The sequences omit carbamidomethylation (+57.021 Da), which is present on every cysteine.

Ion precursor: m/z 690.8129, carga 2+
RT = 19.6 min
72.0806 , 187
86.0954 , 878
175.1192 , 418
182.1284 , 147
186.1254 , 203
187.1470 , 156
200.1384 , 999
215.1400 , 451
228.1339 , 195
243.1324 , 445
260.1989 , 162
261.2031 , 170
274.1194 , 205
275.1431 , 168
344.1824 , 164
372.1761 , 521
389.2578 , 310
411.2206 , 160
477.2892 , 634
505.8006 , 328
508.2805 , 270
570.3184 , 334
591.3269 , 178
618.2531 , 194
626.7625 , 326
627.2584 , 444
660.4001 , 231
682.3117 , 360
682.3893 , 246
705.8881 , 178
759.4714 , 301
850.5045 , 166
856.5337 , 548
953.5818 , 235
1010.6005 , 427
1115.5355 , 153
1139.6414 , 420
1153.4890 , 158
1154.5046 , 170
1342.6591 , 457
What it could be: no confident match
Precursor neutral mass: 1379.611 Da

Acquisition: The proteins were cleaved with trypsin. Fragmentation was carried out by CID.